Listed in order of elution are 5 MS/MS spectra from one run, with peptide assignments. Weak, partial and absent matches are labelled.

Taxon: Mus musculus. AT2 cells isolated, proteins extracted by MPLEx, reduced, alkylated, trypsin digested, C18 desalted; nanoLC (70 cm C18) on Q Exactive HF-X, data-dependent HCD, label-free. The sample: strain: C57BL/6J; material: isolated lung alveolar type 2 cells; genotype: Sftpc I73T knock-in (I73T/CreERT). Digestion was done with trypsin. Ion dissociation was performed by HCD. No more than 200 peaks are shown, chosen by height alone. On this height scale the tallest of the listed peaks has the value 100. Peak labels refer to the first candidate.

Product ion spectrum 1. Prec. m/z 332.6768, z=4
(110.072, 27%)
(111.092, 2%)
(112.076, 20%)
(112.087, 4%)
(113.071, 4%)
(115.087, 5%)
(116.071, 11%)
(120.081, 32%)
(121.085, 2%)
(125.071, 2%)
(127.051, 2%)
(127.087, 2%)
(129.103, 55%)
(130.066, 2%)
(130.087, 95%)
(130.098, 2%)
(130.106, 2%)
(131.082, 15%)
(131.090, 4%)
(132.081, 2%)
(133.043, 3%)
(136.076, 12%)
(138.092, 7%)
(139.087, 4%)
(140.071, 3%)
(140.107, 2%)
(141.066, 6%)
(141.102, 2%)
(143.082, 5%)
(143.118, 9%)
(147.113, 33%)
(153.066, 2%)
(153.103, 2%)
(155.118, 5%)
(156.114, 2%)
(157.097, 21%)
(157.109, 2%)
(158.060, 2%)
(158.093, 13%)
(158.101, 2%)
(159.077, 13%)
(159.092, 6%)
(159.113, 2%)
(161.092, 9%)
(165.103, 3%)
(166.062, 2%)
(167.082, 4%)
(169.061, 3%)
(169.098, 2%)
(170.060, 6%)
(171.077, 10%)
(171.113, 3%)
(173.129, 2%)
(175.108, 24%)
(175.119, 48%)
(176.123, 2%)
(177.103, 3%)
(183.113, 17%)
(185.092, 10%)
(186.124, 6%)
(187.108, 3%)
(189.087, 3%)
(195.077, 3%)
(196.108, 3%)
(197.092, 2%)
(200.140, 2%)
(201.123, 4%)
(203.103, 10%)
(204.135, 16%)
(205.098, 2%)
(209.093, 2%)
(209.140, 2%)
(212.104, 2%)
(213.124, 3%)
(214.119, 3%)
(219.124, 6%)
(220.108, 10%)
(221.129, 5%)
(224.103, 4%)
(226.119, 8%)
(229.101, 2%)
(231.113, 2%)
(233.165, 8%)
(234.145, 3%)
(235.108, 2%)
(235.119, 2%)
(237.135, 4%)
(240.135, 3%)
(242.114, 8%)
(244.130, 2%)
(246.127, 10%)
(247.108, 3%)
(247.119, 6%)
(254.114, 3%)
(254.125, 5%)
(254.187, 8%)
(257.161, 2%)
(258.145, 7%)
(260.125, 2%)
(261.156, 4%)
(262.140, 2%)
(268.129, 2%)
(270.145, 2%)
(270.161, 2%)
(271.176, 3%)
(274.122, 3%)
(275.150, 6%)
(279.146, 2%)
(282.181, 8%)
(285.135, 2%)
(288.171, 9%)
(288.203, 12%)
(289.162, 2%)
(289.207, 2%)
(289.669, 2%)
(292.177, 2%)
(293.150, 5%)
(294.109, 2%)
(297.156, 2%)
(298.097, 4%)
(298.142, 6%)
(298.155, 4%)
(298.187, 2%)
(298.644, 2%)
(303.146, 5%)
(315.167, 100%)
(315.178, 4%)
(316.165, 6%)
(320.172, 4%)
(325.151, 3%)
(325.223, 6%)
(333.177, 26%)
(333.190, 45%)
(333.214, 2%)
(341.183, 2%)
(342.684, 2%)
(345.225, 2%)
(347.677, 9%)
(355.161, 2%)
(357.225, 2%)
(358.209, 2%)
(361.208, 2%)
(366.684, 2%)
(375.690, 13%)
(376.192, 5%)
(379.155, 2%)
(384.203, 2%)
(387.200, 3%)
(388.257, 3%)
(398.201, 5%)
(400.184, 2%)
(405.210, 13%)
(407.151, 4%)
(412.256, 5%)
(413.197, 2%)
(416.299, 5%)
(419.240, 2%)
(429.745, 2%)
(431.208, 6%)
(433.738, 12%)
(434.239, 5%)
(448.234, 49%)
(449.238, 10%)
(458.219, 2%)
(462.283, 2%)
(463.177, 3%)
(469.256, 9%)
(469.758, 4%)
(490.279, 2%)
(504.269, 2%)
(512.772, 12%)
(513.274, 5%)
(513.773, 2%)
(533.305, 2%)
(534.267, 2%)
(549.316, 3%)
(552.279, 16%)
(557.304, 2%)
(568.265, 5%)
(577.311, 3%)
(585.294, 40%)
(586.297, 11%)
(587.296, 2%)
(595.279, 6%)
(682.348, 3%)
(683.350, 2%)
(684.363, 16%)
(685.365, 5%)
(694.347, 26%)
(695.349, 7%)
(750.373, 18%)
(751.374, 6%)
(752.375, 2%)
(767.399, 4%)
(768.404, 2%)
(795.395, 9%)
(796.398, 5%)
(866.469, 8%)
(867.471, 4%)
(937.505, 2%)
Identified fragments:
* 147.11 = y1 +K
* 261.16 = y2 +N
* 131.08 = y2^2
* 585.29 = y10^2
* 293.15 = y10^4
* 157.10 = b2 +GV
* 258.15 = b3 +T
* 458.22 = b5 +EA
* 595.28 = b6 +H
* 298.14 = b6^2
* 694.35 = b7 +V
* 347.68 = b7^2
* 130.09 = y1-NH3
* 244.13 = y2-NH3
* 139.09 = b2-H2O
* 240.14 = b3-H2O
* 129.10 = a2
* 110.07 = immonium H
* 298.64 = b6^2 13C
* 695.35 = b7 13C
Sequences that fit:
1. GVTEAHVDQKNK with an M+2 precursor: 0.85
PTMs: none; Formula: C55H92N18O20

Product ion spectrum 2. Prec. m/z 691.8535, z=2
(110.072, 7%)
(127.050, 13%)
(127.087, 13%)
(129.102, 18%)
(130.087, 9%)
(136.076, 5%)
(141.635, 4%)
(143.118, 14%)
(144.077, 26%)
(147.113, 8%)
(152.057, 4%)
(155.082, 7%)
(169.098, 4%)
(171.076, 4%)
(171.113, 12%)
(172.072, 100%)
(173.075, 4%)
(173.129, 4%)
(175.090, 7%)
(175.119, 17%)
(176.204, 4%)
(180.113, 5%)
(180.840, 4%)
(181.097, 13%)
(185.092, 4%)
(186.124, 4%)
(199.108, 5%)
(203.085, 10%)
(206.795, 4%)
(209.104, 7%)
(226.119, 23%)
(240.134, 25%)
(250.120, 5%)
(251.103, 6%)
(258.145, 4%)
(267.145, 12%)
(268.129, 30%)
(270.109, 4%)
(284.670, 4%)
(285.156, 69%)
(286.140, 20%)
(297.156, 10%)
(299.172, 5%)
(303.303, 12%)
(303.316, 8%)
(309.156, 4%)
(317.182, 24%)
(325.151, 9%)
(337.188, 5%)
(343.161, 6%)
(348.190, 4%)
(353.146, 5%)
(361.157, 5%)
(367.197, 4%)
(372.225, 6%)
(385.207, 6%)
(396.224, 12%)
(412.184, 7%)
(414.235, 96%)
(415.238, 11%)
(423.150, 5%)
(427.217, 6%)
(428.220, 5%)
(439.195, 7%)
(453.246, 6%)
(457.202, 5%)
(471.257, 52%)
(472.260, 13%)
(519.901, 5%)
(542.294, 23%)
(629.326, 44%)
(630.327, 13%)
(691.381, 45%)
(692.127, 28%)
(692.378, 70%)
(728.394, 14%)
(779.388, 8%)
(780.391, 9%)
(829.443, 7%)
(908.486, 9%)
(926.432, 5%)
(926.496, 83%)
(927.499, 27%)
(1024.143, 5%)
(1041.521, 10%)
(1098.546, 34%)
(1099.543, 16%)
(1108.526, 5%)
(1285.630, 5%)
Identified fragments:
* 147.11 = y1 +K
* 317.18 = y3 +P(+15.99)G
* 414.24 = y4 +P
* 471.26 = y5 +G
* 542.29 = y6 +A
* 629.33 = y7 +S
* 728.39 = y8 +V
* 829.44 = y9 +T
* 926.50 = y10 +P
* 1041.52 = y11 +D
* 1098.55 = y12 +G
* 172.07 = b2 +NG
* 285.16 = b3 +I
* 457.20 = b5 +GD
* 129.10 = y1-H2O
* 130.09 = y1-NH3
* 186.12 = y2-H2O
* 299.17 = y3-H2O
* 396.22 = y4-H2O
* 908.49 = y10-H2O
* 267.15 = b3-H2O
* 268.13 = b3-NH3
* 325.15 = b4-NH3
* 439.20 = b5-H2O
* 144.08 = a2
* 127.09 = int GP-CO
* 143.12 = int GI-CO
* 155.08 = int GP
* 171.08 = int P(+15.99)G
* 171.11 = int GI
* 181.10 = int PT-H2O
* 199.11 = int PT
* 226.12 = int AGP
* 240.13 = int VSA-H2O
* 258.15 = int VSA
* 270.11 = int GDP
* 286.14 = int IGD
* 343.16 = int GIGD
* 385.21 = int PTVS
* 173.08 = b2 13C
* 415.24 = y4 13C
* 472.26 = y5 13C
* 630.33 = y7 13C
* 927.50 = y10 13C
* 1099.54 = y12 13C
Sequences that fit:
1. NGIGDPTVSAGPP(+15.99)GK: 0.75

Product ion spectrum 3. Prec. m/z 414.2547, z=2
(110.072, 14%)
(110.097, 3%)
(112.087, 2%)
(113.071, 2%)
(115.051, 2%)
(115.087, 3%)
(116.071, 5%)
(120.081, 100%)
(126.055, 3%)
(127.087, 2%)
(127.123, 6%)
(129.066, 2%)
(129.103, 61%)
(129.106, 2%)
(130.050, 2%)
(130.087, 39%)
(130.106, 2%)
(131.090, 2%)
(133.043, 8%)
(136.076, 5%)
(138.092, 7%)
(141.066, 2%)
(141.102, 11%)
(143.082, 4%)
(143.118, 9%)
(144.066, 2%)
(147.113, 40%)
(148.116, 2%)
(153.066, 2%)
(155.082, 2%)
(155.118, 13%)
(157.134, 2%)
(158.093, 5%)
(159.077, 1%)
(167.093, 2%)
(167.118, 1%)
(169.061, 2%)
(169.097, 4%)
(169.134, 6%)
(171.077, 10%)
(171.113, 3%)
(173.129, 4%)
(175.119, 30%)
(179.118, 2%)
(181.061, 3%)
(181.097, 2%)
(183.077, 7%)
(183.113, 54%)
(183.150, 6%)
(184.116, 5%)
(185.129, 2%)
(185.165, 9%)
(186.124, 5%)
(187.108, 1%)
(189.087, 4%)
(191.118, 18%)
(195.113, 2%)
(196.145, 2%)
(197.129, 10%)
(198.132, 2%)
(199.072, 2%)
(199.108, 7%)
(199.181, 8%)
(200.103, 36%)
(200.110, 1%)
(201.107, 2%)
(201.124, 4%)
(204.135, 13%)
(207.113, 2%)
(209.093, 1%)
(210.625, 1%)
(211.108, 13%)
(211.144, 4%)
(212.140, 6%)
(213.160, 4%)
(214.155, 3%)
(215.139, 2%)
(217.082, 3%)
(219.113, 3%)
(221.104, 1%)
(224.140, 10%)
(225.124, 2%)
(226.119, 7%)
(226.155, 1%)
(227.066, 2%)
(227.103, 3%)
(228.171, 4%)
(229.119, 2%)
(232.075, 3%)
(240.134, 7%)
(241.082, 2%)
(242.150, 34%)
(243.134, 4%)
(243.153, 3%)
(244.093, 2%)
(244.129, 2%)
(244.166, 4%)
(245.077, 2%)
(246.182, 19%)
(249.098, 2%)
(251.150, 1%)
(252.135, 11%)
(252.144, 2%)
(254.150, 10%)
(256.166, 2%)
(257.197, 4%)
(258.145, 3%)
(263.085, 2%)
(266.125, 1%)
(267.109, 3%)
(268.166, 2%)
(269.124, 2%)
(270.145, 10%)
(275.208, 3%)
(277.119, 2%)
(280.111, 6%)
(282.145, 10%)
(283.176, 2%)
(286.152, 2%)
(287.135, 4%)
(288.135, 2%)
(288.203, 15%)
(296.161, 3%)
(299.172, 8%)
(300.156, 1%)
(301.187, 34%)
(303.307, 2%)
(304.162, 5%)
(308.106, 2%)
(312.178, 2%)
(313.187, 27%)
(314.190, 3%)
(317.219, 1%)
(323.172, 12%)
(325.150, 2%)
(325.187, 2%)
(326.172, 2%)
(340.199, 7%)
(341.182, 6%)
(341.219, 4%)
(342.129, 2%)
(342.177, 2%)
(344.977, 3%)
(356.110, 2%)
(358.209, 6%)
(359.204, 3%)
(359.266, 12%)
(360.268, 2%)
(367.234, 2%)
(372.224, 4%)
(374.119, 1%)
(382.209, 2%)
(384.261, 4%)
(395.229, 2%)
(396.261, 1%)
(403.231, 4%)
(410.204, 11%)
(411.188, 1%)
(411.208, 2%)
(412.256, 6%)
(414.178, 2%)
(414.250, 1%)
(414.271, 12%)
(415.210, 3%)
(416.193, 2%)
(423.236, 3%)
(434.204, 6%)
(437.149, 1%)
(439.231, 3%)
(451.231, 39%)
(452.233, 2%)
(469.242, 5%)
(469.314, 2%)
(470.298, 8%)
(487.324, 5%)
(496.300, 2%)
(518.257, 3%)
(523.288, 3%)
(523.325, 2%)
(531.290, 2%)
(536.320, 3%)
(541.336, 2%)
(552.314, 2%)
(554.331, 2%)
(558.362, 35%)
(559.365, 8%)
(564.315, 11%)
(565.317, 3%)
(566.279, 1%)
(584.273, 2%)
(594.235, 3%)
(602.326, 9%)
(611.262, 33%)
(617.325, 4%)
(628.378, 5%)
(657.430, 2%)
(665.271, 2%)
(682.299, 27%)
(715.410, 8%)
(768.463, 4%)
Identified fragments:
* 147.11 = y1 +K
* 246.18 = y2 +V
* 359.27 = y3 +L
* 487.32 = y4 +Q
* 244.17 = y4^2
* 558.36 = y5 +A
* 657.43 = y6 +V
* 171.08 = b2 +ST(-18.01)
* 270.15 = b3 +V
* 341.18 = b4 +A
* 469.24 = b5 +Q
* 129.10 = y1-H2O
* 130.09 = y1-NH3
* 228.17 = y2-H2O
* 469.31 = y4-H2O
* 470.30 = y4-NH3
* 541.34 = y5-NH3
* 153.07 = b2-H2O
* 252.14 = b3-H2O
* 323.17 = b4-H2O
* 451.23 = b5-H2O
* 564.32 = b6-H2O
* 143.08 = a2
* 242.15 = a3
* 313.19 = a4
* 414.25 = p^2
* 254.15 = int T(-18.01)VA
* 299.17 = int VAQ
* 341.22 = int QLV
* 382.21 = int T(-18.01)VAQ
* 412.26 = int VAQL
* 131.09 = y1-NH3 13C
* 148.12 = y1 13C
* 243.15 = a3 13C
* 314.19 = a4 13C
* 360.27 = y3 13C
* 452.23 = b5-H2O 13C
* 559.37 = y5 13C
* 565.32 = b6-H2O 13C
Sequences that fit:
1. ST(-18.01)VAQLVK: 0.50
2. S(-18.01)TVAQLVK: 0.30

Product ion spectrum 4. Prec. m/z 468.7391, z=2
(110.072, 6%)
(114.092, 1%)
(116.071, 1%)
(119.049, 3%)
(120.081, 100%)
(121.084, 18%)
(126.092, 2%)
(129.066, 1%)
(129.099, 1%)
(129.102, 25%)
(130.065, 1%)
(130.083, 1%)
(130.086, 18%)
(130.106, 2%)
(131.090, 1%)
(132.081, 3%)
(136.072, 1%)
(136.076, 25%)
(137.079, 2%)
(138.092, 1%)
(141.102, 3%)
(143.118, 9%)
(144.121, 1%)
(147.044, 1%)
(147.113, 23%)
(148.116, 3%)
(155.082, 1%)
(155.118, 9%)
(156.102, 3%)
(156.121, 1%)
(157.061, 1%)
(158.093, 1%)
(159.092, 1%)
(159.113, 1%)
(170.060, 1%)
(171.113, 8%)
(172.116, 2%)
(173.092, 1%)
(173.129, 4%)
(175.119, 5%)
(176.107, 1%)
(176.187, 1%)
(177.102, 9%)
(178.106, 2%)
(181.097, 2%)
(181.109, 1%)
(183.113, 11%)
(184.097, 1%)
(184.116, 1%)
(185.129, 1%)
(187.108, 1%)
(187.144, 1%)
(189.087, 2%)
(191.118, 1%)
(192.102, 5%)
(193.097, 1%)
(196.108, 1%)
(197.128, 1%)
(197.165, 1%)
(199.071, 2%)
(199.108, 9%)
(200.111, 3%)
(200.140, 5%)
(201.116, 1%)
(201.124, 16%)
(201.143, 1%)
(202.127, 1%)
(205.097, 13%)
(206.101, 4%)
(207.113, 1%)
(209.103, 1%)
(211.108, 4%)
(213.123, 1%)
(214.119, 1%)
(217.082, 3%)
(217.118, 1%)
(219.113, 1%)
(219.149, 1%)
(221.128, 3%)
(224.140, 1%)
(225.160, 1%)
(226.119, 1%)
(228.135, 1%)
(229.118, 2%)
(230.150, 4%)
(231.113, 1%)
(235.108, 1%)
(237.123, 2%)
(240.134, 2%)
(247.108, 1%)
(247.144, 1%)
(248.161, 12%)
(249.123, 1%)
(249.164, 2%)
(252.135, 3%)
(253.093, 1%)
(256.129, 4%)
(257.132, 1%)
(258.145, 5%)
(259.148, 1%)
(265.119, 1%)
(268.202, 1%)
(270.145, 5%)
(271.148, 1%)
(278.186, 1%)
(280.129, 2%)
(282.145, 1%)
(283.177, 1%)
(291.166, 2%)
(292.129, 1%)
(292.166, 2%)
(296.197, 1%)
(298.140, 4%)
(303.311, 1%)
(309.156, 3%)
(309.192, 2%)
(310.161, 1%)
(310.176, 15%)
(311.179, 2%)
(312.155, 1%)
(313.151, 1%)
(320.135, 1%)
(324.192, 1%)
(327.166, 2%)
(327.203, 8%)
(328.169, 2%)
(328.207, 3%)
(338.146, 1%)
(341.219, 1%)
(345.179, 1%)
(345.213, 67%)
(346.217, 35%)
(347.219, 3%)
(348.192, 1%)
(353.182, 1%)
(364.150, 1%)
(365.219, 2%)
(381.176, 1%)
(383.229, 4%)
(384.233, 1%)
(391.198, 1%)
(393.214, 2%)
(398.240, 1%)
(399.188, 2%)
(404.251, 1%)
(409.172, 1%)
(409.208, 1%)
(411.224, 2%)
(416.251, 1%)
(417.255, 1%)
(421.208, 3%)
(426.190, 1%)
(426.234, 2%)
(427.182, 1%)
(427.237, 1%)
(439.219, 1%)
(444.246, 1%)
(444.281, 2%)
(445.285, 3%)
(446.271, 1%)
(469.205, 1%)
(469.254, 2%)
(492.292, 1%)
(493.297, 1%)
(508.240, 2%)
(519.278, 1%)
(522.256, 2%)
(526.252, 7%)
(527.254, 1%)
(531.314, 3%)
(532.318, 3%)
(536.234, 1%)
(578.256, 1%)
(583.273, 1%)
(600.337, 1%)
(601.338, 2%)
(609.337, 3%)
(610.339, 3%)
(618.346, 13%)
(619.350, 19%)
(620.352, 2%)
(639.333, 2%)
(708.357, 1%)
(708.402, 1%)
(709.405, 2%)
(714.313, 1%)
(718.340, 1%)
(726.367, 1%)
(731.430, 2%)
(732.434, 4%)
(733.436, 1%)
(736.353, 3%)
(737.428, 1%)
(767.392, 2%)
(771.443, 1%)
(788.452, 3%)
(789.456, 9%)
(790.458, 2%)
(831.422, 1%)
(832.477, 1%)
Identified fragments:
* 147.11 = y1 +K
* 310.18 = y2 +Y
* 439.22 = y3 +E
* 526.25 = y4 +S
* 639.33 = y5 +L
* 726.37 = y6 +S
* 211.11 = b2 +D(-18.01)I
* 298.14 = b3 +S
* 411.22 = b4 +L
* 129.10 = y1-H2O
* 130.09 = y1-NH3
* 292.17 = y2-H2O
* 421.21 = y3-H2O
* 508.24 = y4-H2O
* 708.36 = y6-H2O
* 193.10 = b2-H2O
* 280.13 = b3-H2O
* 393.21 = b4-H2O
* 183.11 = a2
* 270.15 = a3
* 383.23 = a4
* 136.08 = immonium Y
* 131.09 = y1-NH3 13C
* 137.08 = immonium Y 13C
* 148.12 = y1 13C
* 184.12 = a2 13C
* 271.15 = a3 13C
* 311.18 = y2 13C
* 384.23 = a4 13C
* 527.25 = y4 13C
Sequences that fit:
1. D(-18.01)ISLSEYK: 0.85
PTMs: dehydration on D1; Formula: C42H65N9O15; Mass error: +3.9 ppm

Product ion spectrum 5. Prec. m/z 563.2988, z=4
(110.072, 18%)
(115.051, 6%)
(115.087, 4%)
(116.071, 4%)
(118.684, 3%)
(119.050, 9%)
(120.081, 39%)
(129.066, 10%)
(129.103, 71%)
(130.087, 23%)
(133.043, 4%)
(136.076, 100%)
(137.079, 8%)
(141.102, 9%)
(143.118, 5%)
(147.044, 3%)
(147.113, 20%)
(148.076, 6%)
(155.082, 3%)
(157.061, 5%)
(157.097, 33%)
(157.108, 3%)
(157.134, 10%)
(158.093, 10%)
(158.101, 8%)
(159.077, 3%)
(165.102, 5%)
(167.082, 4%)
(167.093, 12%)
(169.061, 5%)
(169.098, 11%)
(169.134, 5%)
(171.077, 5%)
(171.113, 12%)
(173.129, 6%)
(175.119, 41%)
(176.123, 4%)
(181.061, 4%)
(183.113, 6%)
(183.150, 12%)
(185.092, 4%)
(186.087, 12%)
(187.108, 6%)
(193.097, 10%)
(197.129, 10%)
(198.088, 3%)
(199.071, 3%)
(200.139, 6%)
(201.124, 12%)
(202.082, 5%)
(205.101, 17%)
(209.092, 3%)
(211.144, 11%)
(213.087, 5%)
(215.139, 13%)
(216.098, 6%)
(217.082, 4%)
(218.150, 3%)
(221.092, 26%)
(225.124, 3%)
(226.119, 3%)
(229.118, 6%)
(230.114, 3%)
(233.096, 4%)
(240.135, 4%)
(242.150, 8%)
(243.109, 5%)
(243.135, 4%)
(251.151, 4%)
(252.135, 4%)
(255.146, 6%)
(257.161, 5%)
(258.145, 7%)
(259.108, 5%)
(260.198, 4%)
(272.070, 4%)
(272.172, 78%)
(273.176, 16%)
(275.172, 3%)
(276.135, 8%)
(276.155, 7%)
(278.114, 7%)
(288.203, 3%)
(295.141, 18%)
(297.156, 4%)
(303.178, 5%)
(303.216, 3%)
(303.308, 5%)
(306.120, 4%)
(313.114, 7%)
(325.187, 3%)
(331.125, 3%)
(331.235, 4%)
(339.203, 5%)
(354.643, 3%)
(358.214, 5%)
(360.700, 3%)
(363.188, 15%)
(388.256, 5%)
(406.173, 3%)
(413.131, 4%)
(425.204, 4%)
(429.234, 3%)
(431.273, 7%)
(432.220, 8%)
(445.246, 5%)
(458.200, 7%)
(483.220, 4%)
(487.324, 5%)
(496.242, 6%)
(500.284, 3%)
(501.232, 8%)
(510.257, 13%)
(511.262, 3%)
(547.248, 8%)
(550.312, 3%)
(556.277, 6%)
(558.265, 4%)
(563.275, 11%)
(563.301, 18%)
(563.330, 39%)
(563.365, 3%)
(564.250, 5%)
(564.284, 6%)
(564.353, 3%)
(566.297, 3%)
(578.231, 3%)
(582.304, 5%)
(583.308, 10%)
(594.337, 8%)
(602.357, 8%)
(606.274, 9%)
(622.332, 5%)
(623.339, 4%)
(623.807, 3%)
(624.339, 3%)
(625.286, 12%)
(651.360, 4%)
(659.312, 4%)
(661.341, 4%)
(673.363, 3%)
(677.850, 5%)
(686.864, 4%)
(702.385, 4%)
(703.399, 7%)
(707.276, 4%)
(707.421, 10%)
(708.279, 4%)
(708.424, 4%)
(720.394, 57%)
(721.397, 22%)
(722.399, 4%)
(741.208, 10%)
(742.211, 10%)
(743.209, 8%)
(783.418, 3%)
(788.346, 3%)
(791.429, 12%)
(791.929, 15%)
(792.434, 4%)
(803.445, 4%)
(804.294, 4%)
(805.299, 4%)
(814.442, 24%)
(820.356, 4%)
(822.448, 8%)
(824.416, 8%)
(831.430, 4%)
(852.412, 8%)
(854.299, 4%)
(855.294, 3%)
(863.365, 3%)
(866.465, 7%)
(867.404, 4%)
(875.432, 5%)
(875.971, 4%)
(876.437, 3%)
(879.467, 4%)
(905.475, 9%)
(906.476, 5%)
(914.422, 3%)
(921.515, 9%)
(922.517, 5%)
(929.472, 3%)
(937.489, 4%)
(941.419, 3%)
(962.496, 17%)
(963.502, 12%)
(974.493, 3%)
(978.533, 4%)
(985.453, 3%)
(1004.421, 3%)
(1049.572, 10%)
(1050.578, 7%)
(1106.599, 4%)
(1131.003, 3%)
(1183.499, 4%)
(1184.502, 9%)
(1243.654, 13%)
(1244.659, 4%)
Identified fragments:
* 175.12 = y1 +R
* 303.22 = y2 +K
* 431.27 = y3 +Q
* 594.34 = y4 +Y
* 707.42 = y5 +I
* 822.45 = y6 +D
* 921.52 = y7 +V
* 1049.57 = y8 +Q
* 1243.65 = y9 +H(+57.02)
* 622.33 = y9^2
* 791.43 = y12^2 +PLQ
* 171.11 = b2 +LG
* 501.23 = b5 +QSD
* 157.11 = y1-H2O
* 158.09 = y1-NH3
* 677.85 = y10-NH3^2
* 866.47 = y14-H2O^2
* 483.22 = b5-H2O
* 143.12 = a2
* 313.11 = int QSD-H2O
* 331.13 = int QSD
* 339.20 = int PLQ
* 661.34 = int PLQH(+57.02)Q
* 110.07 = immonium H
* 136.08 = immonium Y
* 137.08 = immonium Y 13C
* 176.12 = y1 13C
* 708.42 = y5 13C
* 791.93 = y12^2 13C
* 792.43 = y12^2 13C2
* 922.52 = y7 13C
* 1050.58 = y8 13C
* 1244.66 = y9 13C
Sequences that fit:
1. LGQSDPAPLQH(+57.02)QVDIYQKR: 0.75